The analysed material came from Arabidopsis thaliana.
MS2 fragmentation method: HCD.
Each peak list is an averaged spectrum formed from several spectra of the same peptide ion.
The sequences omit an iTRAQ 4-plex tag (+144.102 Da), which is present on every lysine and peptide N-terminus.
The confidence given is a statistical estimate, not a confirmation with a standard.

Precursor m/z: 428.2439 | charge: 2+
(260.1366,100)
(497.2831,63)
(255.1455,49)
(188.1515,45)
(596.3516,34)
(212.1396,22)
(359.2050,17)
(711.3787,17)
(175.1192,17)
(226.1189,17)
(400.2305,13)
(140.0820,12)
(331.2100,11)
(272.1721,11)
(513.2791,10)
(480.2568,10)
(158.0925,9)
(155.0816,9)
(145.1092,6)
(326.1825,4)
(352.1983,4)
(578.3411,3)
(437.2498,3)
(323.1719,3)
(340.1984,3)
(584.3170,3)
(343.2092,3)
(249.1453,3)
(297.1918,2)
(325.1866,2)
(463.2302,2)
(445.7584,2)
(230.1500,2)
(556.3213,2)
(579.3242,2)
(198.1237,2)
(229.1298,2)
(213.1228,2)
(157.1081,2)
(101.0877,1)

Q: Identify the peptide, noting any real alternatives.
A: DVPGAPR - near certain, 99%

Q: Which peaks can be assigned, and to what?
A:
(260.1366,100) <b1>
(497.2831,63) <y5>
(255.1455,49) <y2-NH3>
(188.1515,45) <unassigned>
(596.3516,34) <y6>
(212.1396,22) <unassigned>
(359.2050,17) <b2>
(711.3787,17) <unassigned>
(175.1192,17) <y1>
(226.1189,17) <internal PGA>
(400.2305,13) <y4>
(140.0820,12) <unassigned>
(331.2100,11) <a2>
(272.1721,11) <y2>
(513.2791,10) <b4>
(480.2568,10) <y5-NH3>
(158.0925,9) <y1-NH3>
(155.0816,9) <internal PG>
(145.1092,6) <intact tag>
(326.1825,4) <y3-NH3>
(352.1983,4) <unassigned>
(578.3411,3) <unassigned>
(437.2498,3) <unassigned>
(323.1719,3) <internal PGAP>
(340.1984,3) <unassigned>
(584.3170,3) <b5>
(343.2092,3) <y3>
(249.1453,3) <y5++>
(297.1918,2) <unassigned>
(325.1866,2) <internal VPGA>
(463.2302,2) <unassigned>
(445.7584,2) <unassigned>
(230.1500,2) <unassigned>
(556.3213,2) <a5>
(579.3242,2) <y6-NH3>
(198.1237,2) <unassigned>
(229.1298,2) <unassigned>
(213.1228,2) <unassigned>
(157.1081,2) <y1-H2O>
(101.0877,1) <unassigned>

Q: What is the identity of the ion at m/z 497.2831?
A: The peak at m/z 497.2831 comes from y5, that is, the last 5 residues (PGAPR), charge 1+.

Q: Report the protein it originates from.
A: Coproporphyrinogen-III oxidase 1, chloroplastic (CPX1, Q9LR75), residues 201 to 207 (other genes whose proteins hold it: 1).

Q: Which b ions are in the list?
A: b1, b2, b4 and b5.

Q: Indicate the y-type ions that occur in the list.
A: y1, y2, y3, y4, y5 and y6.